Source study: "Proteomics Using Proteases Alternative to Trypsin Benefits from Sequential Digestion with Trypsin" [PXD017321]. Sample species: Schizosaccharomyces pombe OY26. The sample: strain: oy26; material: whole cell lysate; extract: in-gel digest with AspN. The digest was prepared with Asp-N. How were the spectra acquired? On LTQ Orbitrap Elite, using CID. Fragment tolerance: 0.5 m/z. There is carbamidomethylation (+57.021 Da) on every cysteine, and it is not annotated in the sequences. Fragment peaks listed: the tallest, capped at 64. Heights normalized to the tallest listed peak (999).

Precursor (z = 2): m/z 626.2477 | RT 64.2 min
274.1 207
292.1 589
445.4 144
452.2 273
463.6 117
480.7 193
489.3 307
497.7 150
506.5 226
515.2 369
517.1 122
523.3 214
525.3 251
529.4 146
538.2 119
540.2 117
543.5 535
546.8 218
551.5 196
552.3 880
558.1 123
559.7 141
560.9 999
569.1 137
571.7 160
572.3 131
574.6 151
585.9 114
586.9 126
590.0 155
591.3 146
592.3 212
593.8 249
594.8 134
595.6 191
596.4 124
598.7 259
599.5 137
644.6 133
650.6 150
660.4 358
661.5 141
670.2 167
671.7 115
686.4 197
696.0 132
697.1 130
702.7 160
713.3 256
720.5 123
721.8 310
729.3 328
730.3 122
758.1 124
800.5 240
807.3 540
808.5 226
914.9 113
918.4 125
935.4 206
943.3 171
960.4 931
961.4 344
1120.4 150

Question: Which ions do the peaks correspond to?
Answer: y2 at 292.1, y3 at 452.2, y4 at 523.3, y5 at 660.4, y6 at 807.3, y7 at 935.4, y8++ at 525.3, b5 at 592.3, b6 at 729.3, b7 at 800.5, b8 at 960.4, b9 at 1120.4, b9++ at 560.9, y2-H2O at 274.1, y7-NH3 at 918.4, y5 iso1 at 661.5, b6 iso1 at 730.3, y6 iso1 at 808.5, b8 iso1 at 961.4

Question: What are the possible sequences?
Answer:
1. DSNQFHACCL [high, 99%]

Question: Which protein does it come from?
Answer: Diphosphomevalonate decarboxylase (mvd1, O13963), residues 259 to 268.

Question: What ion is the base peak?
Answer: m/z 560.9 is b9++: the first 9 residues (DSNQFHACC), charge 2+.